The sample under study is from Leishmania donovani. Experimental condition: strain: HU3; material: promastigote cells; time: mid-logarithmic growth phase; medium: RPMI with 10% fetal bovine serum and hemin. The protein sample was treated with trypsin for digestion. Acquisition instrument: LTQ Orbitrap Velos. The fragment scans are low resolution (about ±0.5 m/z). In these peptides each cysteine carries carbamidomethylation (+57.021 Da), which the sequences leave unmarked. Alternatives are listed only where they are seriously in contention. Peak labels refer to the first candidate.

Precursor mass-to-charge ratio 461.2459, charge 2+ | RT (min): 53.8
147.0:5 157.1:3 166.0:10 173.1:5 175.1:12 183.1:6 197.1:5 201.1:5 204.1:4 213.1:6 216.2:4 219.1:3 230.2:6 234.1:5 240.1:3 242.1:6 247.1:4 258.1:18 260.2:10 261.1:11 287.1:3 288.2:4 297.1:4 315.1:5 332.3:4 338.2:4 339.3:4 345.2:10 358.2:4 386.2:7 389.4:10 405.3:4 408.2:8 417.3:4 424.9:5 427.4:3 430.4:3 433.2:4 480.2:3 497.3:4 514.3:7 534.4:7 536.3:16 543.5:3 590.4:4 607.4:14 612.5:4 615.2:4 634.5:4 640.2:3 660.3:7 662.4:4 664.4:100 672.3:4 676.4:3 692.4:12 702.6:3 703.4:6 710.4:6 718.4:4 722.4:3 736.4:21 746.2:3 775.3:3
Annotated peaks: {"y7": 664.4, "b3": 258.1, "y5": 536.3, "y6": 607.4, "y3": 261.1, "y8^2+": 389.4, "y4": 408.2, "b6": 514.3, "b5": 386.2, "a3": 230.2, "y1": 147.0, "b4": 315.1, "b6-NH3": 497.3, "b8": 718.4, "y2": 204.1, "b3-H2O": 240.1, "b9": 775.3, "a4": 287.1}
Peptide candidates: {"SGIGAQFGGK": 0.99}
Elemental formula: C40H64N12O13
Theoretical neutral mass: 920.4716 Da
Precursor mass error: +6.1 ppm
Bonds covered: 8 of 9
Measured neutral mass: 920.477 Da